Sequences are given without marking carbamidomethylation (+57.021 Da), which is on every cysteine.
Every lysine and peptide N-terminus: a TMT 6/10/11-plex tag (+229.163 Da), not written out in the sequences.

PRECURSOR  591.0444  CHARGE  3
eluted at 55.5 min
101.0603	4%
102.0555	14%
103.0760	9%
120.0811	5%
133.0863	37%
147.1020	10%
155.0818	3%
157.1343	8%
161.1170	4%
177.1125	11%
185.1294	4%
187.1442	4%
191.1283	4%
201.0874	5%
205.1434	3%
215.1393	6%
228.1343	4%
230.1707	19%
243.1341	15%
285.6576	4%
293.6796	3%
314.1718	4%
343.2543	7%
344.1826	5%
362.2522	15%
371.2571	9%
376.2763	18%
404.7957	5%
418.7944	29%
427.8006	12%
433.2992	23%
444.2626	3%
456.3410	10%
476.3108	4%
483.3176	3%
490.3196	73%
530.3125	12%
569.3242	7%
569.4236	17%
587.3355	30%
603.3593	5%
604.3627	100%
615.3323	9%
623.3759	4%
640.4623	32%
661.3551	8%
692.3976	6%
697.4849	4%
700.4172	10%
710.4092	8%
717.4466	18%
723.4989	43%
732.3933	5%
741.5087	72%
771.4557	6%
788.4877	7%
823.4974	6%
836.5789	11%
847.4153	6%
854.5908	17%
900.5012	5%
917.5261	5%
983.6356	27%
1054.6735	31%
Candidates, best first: {"LLLATIEAINGGK": "near certain, 99%"}
Mods: only the fixed ones; Calculated mass: 1770.1021 Da; Precursor error: +5.2 ppm; Cleavages seen: 12 of 12; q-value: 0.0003; Source protein: Aldehyde dehydrogenase 1A1 (Aldh1a1, P51647); Position in protein: 101-113; Organism: Rattus norvegicus; Neutral mass: 1770.111 Da; Stretches of unproven order: none
Explained peaks:
y4 604.3627
y3 490.3196
b5 741.5087
b5-H2O 723.4989
b4 640.4623
b8 1054.6735
y4-NH3 587.3355
b7 983.6356
y2 433.2992
whole tag 230.1707
y5 717.4466
y1 376.2763
b6 854.5908
b3 569.4236
IE internal 243.1341
imm. E 102.0555
b6-H2O 836.5789
y5-NH3 700.4172
b2 456.3410
LA-CO internal 157.1343
y6 788.4877
b1 343.2543
y6-NH3 771.4557
TI internal 215.1393
y7-NH3 900.5012
y7 917.5261
EA internal 201.0874
TIE internal 344.1826
IEA internal 314.1718
IN internal 228.1343
LA internal 185.1294
TI-CO internal 187.1442

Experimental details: The biological material was derived from Rattus norvegicus. Digest: trypsin. Setup: Q Exactive HF, HCD.